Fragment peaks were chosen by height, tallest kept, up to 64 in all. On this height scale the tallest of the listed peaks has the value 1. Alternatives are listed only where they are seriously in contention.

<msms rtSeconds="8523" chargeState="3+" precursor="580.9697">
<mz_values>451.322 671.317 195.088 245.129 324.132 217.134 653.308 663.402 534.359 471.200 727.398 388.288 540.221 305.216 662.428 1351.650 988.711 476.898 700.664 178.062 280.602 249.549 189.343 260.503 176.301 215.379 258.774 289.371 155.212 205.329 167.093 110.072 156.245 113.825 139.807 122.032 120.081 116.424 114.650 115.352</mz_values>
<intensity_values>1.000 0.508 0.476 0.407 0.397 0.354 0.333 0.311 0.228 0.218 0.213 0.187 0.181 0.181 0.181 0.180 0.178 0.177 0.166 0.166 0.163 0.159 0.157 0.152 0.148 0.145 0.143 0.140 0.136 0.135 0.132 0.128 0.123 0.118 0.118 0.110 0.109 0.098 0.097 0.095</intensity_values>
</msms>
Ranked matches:
* GHEFSIPFVEM(ox)K(tmtpro) (almost certain)
Mods: oxidation on M11 and a TMTpro tag on K12 | Formula: C74[13C]7H122N16[15N]2O22S | Precursor mass error: -0.3 ppm | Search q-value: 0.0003 | From protein: Tenascin-R (Tnr, Q8BYI9) | Position in protein: 1328-1339 | Organism: Mus musculus | Measured neutral mass: 1739.887 Da
Peak labels:
* 451.322 = y1 +K(tmtpro)
* 727.398 = y3 +EM(ox)
* 195.088 = b2 +GH
* 324.132 = b3 +E
* 471.200 = b4 +F
* 671.317 = b6 +SI
* 534.359 = y2-CH4SO
* 663.402 = y3-CH4SO
* 540.221 = b5-H2O
* 653.308 = b6-H2O
* 167.093 = a2
* 217.134 = internal PF-CO
* 245.129 = internal PF
* 110.072 = imm. H
* 120.081 = imm. F
* 305.216 = whole tag

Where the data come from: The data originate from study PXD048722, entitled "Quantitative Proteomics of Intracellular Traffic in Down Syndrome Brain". The sample under study is from Mus musculus. The sample: strain: Ts65Dn x B6C3F1 offspring; material: cerebral cortex synaptic fraction; extract: Triton-insoluble synaptic fraction. Enzymatic digestion was performed using trypsin. The instrument was Orbitrap Fusion.